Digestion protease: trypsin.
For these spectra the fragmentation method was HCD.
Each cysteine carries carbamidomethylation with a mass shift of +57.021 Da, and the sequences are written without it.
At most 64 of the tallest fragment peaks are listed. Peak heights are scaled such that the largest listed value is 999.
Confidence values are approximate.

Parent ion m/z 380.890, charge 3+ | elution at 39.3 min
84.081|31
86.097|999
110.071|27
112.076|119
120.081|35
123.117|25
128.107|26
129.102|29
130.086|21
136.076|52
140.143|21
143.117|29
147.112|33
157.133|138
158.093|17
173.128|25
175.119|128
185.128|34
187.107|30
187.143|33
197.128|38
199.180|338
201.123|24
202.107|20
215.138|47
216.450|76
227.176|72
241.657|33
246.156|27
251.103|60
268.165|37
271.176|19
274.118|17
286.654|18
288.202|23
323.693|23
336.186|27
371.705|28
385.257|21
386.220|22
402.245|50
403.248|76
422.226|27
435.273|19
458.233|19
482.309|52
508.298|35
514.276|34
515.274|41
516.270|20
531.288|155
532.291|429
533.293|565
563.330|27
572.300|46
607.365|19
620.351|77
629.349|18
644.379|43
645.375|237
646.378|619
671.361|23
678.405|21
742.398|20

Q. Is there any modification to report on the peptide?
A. Yes. Modification entry: oxidation on M8.

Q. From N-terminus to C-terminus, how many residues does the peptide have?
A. Length: 10 residues.

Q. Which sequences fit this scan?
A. AILTAVHM(+15.99)IR 0.99

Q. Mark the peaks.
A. y1 at 175.119 | y2 at 288.202 | y4 at 572.300 | y4++ at 286.654 | y5 at 671.361 | y5++ at 336.186 | y6 at 742.398 | y6++ at 371.705 | y7++ at 422.226 | b2 at 185.128 | y1-NH3 at 158.093 | y2-NH3 at 271.176 | y4-CH4SO at 508.298 | y5-CH4SO at 607.365 | y6-CH4SO at 678.405 | a2 at 157.133 | immonium L/I at 86.097 | immonium H at 110.071

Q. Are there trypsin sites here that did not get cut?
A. None.

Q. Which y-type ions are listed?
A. y1, y2, y4, y5, y6 and y7.

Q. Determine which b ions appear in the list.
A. b2.